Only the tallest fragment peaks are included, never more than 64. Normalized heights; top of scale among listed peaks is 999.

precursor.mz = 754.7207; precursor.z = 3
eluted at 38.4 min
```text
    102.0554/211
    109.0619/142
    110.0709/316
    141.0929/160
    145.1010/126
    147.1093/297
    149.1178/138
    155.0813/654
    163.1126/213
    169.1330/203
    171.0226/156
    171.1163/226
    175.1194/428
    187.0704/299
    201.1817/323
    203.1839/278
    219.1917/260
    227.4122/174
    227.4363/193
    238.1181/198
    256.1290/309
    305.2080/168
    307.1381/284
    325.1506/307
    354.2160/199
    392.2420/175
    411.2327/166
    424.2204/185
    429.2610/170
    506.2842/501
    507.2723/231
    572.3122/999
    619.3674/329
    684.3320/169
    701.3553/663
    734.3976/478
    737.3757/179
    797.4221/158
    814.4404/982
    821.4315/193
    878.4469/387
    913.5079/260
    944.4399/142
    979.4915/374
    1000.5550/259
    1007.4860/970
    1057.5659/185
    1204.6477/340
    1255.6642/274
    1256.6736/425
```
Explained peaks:
- 572.3122: y(6)
- 814.4404: y(8)
- 1007.4860: b(7)
- 701.3553: y(7)
- 155.0813: internal PG
- 506.2842: b(2)
- 734.3976: b(4)
- 175.1194: y(1)
- 878.4469: b(6)
- 979.4915: a(7)
- 619.3674: b(3)
- 256.1290: internal PGT
- 187.0704: internal GE
- 1255.6642: y(13)
- 913.5079: y(9)
- 1000.5550: y(10)
- 102.0554: imm(E)
- 354.2160: y(3)-NH3
- 238.1181: internal PGT-H2O
- 821.4315: b(5)
- 392.2420: b(1)
- 684.3320: y(7)-NH3
- 411.2327: y(4)-NH3
- 797.4221: y(8)-NH3
Putative peptide: (itraq8)-SNLDSGEPGTSVLEGSGPVR
Confidence in the match: confident, 99%
PTMs: an iTRAQ 8-plex tag on the N-terminus | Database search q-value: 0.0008 | Taxon: Capra hircus

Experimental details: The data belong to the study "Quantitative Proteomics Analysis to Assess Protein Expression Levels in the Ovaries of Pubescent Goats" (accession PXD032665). Sample source (organism): Capra hircus. Experimental condition: strain: Anhui white goat; material: ovary; itraq mix: prepubertal and pubertal ovaries. Protease used: trypsin. The spectra were recorded on Q Exactive HF.